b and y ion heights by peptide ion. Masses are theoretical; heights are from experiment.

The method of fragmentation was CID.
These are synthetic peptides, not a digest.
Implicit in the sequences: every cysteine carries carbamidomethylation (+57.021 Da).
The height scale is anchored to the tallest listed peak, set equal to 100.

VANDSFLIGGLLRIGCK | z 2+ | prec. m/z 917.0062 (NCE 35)
mz: 307.143, relInt: 2, annotation: y2
mz: 364.165, relInt: 6, annotation: y3
mz: 400.183, relInt: 3, annotation: b4
mz: 477.249, relInt: 9, annotation: y4
mz: 487.215, relInt: 2, annotation: b5
mz: 543.826, relInt: 3, annotation: y10^2
mz: 600.368, relInt: 4, annotation: y11^2
mz: 633.350, relInt: 18, annotation: y5
mz: 634.283, relInt: 8, annotation: b6
mz: 673.902, relInt: 5, annotation: y12^2
mz: 678.885, relInt: 1, annotation: b13^2
mz: 717.419, relInt: 49, annotation: y13^2
mz: 746.434, relInt: 16, annotation: y6
mz: 747.367, relInt: 12, annotation: b7
mz: 774.932, relInt: 4, annotation: y14^2
mz: 831.953, relInt: 20, annotation: y15^2
mz: 843.953, relInt: 9, annotation: b16^2
mz: 859.518, relInt: 7, annotation: y7
mz: 860.451, relInt: 9, annotation: b8
mz: 867.472, relInt: 8, annotation: y16^2
mz: 973.561, relInt: 100, annotation: y9
mz: 974.494, relInt: 59, annotation: b10
mz: 1086.645, relInt: 40, annotation: y10
mz: 1087.578, relInt: 27, annotation: b11
mz: 1199.729, relInt: 19, annotation: y11
mz: 1200.662, relInt: 19, annotation: b12
mz: 1346.798, relInt: 10, annotation: y12
mz: 1356.763, relInt: 14, annotation: b13
mz: 1433.830, relInt: 6, annotation: y13
mz: 1469.848, relInt: 9, annotation: b14
mz: 1526.869, relInt: 3, annotation: b15
mz: 1548.857, relInt: 1, annotation: y14
mz: 1686.900, relInt: 2, annotation: b16

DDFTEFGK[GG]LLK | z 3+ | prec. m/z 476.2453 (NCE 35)
mz: 147.113, relInt: 2, annotation: y1
mz: 231.061, relInt: 20, annotation: b2
mz: 260.197, relInt: 4, annotation: y2
mz: 308.213, relInt: 2, annotation: y4^2
mz: 336.724, relInt: 7, annotation: y5^2
mz: 373.281, relInt: 5, annotation: y3
mz: 378.130, relInt: 4, annotation: b3
mz: 410.258, relInt: 20, annotation: y6^2
mz: 525.303, relInt: 47, annotation: y8^2
mz: 584.269, relInt: 2, annotation: b9^2
mz: 598.837, relInt: 100, annotation: y9^2
mz: 608.220, relInt: 3, annotation: b5
mz: 615.419, relInt: 2, annotation: y4
mz: 640.812, relInt: 2, annotation: b10^2
mz: 656.351, relInt: 9, annotation: y10^2
mz: 672.440, relInt: 3, annotation: y5
mz: 755.288, relInt: 1, annotation: b6
mz: 819.509, relInt: 2, annotation: y6

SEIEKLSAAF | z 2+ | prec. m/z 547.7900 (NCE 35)
mz: 166.086, relInt: 33, annotation: y1
mz: 217.082, relInt: 49, annotation: b2
mz: 237.123, relInt: 21, annotation: y2
mz: 294.155, relInt: 2, annotation: b5^2
mz: 308.160, relInt: 8, annotation: y3
mz: 330.166, relInt: 17, annotation: b3
mz: 350.697, relInt: 1, annotation: b6^2
mz: 383.211, relInt: 7, annotation: y7^2
mz: 395.193, relInt: 7, annotation: y4
mz: 429.732, relInt: 7, annotation: b8^2
mz: 439.753, relInt: 37, annotation: y8^2
mz: 459.209, relInt: 21, annotation: b4
mz: 465.251, relInt: 88, annotation: b9^2
mz: 504.274, relInt: 5, annotation: y9^2
mz: 508.277, relInt: 14, annotation: y5
mz: 587.304, relInt: 8, annotation: b5
mz: 636.372, relInt: 23, annotation: y6
mz: 700.388, relInt: 16, annotation: b6
mz: 765.414, relInt: 51, annotation: y7
mz: 787.420, relInt: 21, annotation: b7
mz: 858.457, relInt: 31, annotation: b8
mz: 878.498, relInt: 100, annotation: y8
mz: 929.494, relInt: 78, annotation: b9

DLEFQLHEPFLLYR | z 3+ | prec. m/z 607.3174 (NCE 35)
mz: 229.118, relInt: 6, annotation: b2
mz: 338.182, relInt: 2, annotation: y2
mz: 358.161, relInt: 4, annotation: b3
mz: 404.739, relInt: 1, annotation: y6^2
mz: 451.266, relInt: 4, annotation: y3
mz: 505.229, relInt: 1, annotation: b4
mz: 537.790, relInt: 6, annotation: y8^2
mz: 555.267, relInt: 8, annotation: b9^2
mz: 564.350, relInt: 4, annotation: y4
mz: 594.332, relInt: 4, annotation: y9^2
mz: 628.801, relInt: 2, annotation: b10^2
mz: 658.362, relInt: 3, annotation: y10^2
mz: 685.343, relInt: 2, annotation: b11^2
mz: 711.419, relInt: 1, annotation: y5
mz: 731.896, relInt: 21, annotation: y11^2
mz: 746.372, relInt: 1, annotation: b6
mz: 796.417, relInt: 100, annotation: y12^2
mz: 808.472, relInt: 1, annotation: y6

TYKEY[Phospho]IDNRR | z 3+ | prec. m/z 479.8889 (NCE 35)
mz: 175.119, relInt: 3, annotation: y1
mz: 223.135, relInt: 55, annotation: y3^2
mz: 265.118, relInt: 5, annotation: b2
mz: 280.649, relInt: 2, annotation: y4^2
mz: 331.220, relInt: 1, annotation: y2
mz: 445.263, relInt: 5, annotation: y3
mz: 458.705, relInt: 10, annotation: y6^2
mz: 522.256, relInt: 2, annotation: b4
mz: 523.227, relInt: 25, annotation: y7^2
mz: 587.274, relInt: 100, annotation: y8^2
mz: 632.274, relInt: 3, annotation: b9^2
mz: 668.806, relInt: 7, annotation: y9^2
mz: 993.396, relInt: 16, annotation: b7

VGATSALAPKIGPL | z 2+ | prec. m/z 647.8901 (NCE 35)
mz: 229.155, relInt: 3, annotation: y2
mz: 286.176, relInt: 4, annotation: y3
mz: 329.182, relInt: 2, annotation: b4
mz: 399.260, relInt: 2, annotation: y4
mz: 416.214, relInt: 2, annotation: b5
mz: 483.803, relInt: 1, annotation: y10^2
mz: 487.251, relInt: 7, annotation: b6
mz: 505.306, relInt: 2, annotation: b11^2
mz: 527.355, relInt: 5, annotation: y5
mz: 533.816, relInt: 4, annotation: b12^2
mz: 569.845, relInt: 2, annotation: y12^2
mz: 582.343, relInt: 21, annotation: b13^2
mz: 598.356, relInt: 2, annotation: y13^2
mz: 600.335, relInt: 17, annotation: b7
mz: 624.408, relInt: 100, annotation: y6
mz: 671.372, relInt: 24, annotation: b8
mz: 695.445, relInt: 55, annotation: y7
mz: 768.425, relInt: 2, annotation: b9
mz: 808.529, relInt: 42, annotation: y8
mz: 879.566, relInt: 13, annotation: y9
mz: 896.520, relInt: 2, annotation: b10
mz: 966.598, relInt: 8, annotation: y10
mz: 1009.604, relInt: 8, annotation: b11
mz: 1066.625, relInt: 5, annotation: b12
mz: 1067.646, relInt: 4, annotation: y11

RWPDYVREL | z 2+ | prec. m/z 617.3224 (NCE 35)
mz: 343.188, relInt: 5, annotation: b2
mz: 417.246, relInt: 3, annotation: y3
mz: 440.240, relInt: 2, annotation: b3
mz: 446.232, relInt: 2, annotation: y7^2
mz: 487.254, relInt: 18, annotation: b7^2
mz: 516.314, relInt: 2, annotation: y4
mz: 539.272, relInt: 8, annotation: y8^2
mz: 551.775, relInt: 18, annotation: b8^2
mz: 555.267, relInt: 97, annotation: b4
mz: 679.377, relInt: 100, annotation: y5
mz: 718.331, relInt: 7, annotation: b5
mz: 794.404, relInt: 2, annotation: y6
mz: 817.399, relInt: 7, annotation: b6
mz: 891.457, relInt: 21, annotation: y7
mz: 1077.536, relInt: 18, annotation: y8

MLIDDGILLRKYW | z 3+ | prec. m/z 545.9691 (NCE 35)
mz: 245.132, relInt: 7, annotation: b2
mz: 524.819, relInt: 2, annotation: y8^2
mz: 582.332, relInt: 4, annotation: y9^2
mz: 639.846, relInt: 21, annotation: y10^2
mz: 696.388, relInt: 100, annotation: y11^2
mz: 752.930, relInt: 35, annotation: y12^2

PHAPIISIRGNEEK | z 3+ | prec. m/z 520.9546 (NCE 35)
mz: 235.119, relInt: 31, annotation: b2
mz: 276.155, relInt: 8, annotation: y2
mz: 306.156, relInt: 5, annotation: b3
mz: 493.301, relInt: 6, annotation: b9^2
mz: 576.262, relInt: 1, annotation: y5
mz: 628.354, relInt: 51, annotation: y11^2
mz: 629.377, relInt: 8, annotation: b6
mz: 643.354, relInt: 32, annotation: b12^2
mz: 663.872, relInt: 100, annotation: y12^2
mz: 707.875, relInt: 10, annotation: b13^2
mz: 716.409, relInt: 2, annotation: b7
mz: 732.363, relInt: 13, annotation: y6
mz: 932.480, relInt: 1, annotation: y8